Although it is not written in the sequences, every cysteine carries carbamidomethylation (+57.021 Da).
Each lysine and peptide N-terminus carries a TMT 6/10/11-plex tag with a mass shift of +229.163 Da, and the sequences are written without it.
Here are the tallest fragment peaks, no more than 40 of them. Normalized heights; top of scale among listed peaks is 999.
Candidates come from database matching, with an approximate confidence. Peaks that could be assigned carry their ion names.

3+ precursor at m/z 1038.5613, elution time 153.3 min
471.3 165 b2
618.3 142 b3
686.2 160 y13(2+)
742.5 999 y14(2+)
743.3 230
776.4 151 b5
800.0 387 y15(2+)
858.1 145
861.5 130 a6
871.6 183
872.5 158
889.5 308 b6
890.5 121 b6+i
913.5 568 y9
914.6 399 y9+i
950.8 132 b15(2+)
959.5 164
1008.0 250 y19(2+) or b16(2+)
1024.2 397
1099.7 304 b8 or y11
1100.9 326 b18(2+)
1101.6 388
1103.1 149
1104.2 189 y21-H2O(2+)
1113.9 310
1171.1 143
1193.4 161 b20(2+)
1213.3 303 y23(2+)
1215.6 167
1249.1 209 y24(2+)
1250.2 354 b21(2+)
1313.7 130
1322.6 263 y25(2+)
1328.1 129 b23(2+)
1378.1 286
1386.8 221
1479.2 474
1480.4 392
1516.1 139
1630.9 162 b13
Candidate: LQFASIPIATEDDLRDADAIIVGSPTR (99%)
Calculated mass: 3112.6607 Da | Mass error: +0.4 ppm | Share of listed intensity explained: 61% | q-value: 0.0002 | Precursor neutral mass: 3112.662 Da

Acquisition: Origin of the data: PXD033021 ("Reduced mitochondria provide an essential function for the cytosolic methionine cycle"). The sample derives from Paratrimastix pyriformis. Sample details: material: cells; tmt channels: differential centrifugation subcellular fractions (LOPIT). Protease for the digest: trypsin. Acquisition details: instrument Orbitrap Fusion, fragmentation CID. Fragment m/z values are accurate only to about 0.5.